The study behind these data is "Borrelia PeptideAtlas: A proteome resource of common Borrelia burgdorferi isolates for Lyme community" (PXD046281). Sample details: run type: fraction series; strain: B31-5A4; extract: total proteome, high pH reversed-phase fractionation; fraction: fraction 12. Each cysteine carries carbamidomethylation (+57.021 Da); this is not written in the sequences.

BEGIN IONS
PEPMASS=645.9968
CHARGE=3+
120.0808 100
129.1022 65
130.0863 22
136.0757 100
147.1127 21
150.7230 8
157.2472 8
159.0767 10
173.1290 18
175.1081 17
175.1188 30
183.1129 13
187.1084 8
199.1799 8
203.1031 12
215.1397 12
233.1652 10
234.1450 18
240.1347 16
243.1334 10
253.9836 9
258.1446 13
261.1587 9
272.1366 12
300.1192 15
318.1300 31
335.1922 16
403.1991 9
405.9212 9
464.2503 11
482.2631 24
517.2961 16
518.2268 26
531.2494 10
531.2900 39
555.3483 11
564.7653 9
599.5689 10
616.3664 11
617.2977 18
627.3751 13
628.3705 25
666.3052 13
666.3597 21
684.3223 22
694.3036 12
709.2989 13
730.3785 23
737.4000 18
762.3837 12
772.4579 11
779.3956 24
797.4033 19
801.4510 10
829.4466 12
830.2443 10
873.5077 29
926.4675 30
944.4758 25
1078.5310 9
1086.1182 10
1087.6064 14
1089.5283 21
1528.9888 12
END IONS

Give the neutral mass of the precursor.
A neutral mass of 1934.969 Da follows from (m/z − 1.00728) × 3.

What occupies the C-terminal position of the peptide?
K, lysine.

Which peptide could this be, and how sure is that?
(-18.01)-EYKDVLVYFLSDFTSK (99%)

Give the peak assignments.
* 120.0808 = immonium F
* 129.1022 = y1-H2O
* 130.0863 = y1-NH3
* 136.0757 = immonium Y
* 147.1127 = y1
* 233.1652 = internal-FL-CO
* 234.1450 = y2
* 261.1587 = internal-FL
* 335.1922 = y3
* 403.1991 = b3
* 464.2503 = y4-H2O
* 482.2631 = y4
* 518.2268 = b4
* 617.2977 = b5
* 666.3052 = y6-H2O
* 684.3223 = y6
* 730.3785 = b6
* 779.3956 = y7-H2O
* 797.4033 = y7
* 801.4510 = a7
* 829.4466 = b7
* 926.4675 = y8-H2O
* 944.4758 = y8
* 1089.5283 = y9-H2O

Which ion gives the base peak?
The peak at m/z 120.0808 is assigned to immonium F, which represents the immonium ion of phenylalanine.